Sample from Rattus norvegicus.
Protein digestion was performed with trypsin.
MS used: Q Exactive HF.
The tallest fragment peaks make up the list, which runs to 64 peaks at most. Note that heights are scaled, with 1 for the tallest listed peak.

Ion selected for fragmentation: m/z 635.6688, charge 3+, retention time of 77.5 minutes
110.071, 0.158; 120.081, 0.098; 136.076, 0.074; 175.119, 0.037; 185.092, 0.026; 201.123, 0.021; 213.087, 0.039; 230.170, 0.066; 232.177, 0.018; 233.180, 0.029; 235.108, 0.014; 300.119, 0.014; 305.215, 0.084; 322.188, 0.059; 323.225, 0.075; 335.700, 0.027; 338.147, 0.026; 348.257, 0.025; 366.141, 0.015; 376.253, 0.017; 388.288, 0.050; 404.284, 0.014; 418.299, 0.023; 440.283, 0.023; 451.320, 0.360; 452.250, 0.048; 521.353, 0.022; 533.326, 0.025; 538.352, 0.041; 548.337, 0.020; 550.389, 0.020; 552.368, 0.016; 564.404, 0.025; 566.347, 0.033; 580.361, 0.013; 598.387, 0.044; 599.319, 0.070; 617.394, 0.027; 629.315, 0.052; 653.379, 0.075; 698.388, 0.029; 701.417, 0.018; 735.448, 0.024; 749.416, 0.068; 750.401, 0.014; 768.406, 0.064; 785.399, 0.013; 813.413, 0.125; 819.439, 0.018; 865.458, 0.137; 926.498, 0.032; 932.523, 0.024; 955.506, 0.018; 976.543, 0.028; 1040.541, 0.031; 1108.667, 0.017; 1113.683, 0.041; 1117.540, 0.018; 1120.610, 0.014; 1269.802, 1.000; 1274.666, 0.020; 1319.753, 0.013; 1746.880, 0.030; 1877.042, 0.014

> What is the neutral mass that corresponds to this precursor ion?
First m/z − 1.00728, then × 3: 1903.985 Da.

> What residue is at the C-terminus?
Lysine (K)

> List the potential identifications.
(+304.21)-M(+15.99)FVDLNPDSDK(+304.21) [confident]

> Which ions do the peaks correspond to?
120.081 imm. F | 300.119 int(PDS) | 305.215 intact tag | 451.320 y_1 | 452.250 b_1 | 548.337 y_2-H2O | 566.347 y_2 | 599.319 b_2 | 653.379 y_3 | 698.388 b_3 | 749.416 b_4-CH4SO | 750.401 y_4-H2O | 768.406 y_4 | 813.413 b_4 | 865.458 y_5 | 926.498 b_5 | 976.543 b_6-CH4SO | 1040.541 b_6

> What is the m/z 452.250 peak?
Ion: b_1. m/z: 452.250. Corresponds to the first residue (M), charge 1+.